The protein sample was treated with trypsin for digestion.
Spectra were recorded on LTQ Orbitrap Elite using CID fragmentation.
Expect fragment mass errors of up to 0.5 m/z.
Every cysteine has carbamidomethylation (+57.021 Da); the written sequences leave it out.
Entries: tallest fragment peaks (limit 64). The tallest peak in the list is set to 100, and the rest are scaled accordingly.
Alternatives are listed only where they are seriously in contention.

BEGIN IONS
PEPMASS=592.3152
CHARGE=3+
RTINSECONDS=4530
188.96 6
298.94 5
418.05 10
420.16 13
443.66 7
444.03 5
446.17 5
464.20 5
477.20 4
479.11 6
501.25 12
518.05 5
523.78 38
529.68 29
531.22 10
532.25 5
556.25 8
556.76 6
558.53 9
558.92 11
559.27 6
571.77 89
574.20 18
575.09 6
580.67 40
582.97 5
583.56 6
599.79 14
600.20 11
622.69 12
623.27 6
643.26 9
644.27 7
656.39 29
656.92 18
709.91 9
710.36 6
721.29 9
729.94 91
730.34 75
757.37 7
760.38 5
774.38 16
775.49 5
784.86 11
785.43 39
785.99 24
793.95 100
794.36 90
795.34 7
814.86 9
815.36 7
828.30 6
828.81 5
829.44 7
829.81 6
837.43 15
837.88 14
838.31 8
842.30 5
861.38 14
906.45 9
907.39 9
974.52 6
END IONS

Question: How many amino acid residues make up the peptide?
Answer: Peptide length = 16 residues.

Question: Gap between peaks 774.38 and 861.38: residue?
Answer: Gap: 87.00 | Match: serine (S) | Residue mass: 87.03

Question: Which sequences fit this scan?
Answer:
1. TSQFLSHLSNEISALK (secure)

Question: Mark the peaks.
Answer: y4 (418.05) | y5 (531.22) | y7 (774.38) | y8 (861.38) | y9 (974.52) | y10++ (556.25) | y11++ (599.79) | y12++ (656.39) | y13++ (729.94) | y14++ (793.95) | y14+++ (529.68) | y15++ (837.43) | b2 (188.96) | b4 (464.20) | b9++ (501.25) | b11++ (622.69) | b15++ (814.86) | y6-NH3 (643.26) | y7-NH3 (757.37) | y14-H2O++ (784.86) | b4-H2O (446.17) | b5-H2O (559.27) | b10++ or y15+++ (558.53) | y7 13C (775.49)

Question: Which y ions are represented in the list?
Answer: y4, y5, y7, y8, y9, y10, y11, y12, y13, y14 and y15.

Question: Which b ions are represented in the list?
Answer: b2, b4, b9, b11 and b15.

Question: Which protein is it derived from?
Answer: 2-amino-3-ketobutyrate coenzyme A ligase (kbl, A0A179BRU5, Rhizobium leguminosarum), residues 2 to 17; number of other genes with the same peptide: 2.

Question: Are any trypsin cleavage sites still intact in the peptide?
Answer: Zero.